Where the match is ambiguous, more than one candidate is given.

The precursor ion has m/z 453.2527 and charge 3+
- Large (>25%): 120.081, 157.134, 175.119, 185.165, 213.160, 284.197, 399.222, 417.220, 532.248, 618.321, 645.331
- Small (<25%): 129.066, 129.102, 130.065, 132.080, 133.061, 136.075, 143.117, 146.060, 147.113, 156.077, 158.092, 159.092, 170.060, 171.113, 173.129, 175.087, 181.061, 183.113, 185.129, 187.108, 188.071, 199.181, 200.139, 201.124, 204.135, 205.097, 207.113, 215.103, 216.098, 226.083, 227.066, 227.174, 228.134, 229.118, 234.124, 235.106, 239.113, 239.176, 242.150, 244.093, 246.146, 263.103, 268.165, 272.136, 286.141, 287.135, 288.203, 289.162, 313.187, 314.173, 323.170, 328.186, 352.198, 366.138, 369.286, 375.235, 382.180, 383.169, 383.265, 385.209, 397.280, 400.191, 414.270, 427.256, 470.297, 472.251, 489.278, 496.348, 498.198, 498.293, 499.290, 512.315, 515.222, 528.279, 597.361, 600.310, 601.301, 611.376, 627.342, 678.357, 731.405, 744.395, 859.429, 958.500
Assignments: {"175.119": "y1", "618.321": "y5", "287.135": "b3", "489.278": "y4", "216.098": "b2", "731.405": "y6", "158.092": "y1-NH3", "600.310": "y5-H2O", "288.203": "y2", "375.235": "y3", "528.279": "b5", "472.251": "y4-NH3", "627.342": "b6"}
Best hit: SQALQVLENSLR
Probability: 99%
Mods: none; Molecular formula: C57H100N18O20; Theoretical neutral mass: 1356.7361 Da; Error: +0.1 ppm; Intensity explained: 17%; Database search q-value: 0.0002; From protein: Glycine N-acyltransferase-like protein Keg1 (Keg1, Q9DCY0); Observed mass: 1356.736 Da; Termini: one end was not made by the enzyme; Stretches of unproven order: S1-Q2, L4-Q5

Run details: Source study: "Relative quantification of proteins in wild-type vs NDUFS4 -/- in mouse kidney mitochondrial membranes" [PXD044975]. Biological source: Mus musculus. Experimental condition: material: kidney mitochondrial membranes; genotype: wild type; health: healthy; time: age 4-5 weeks. The digestion used trypsin. Instrument = Q Exactive HF; fragmentation = HCD.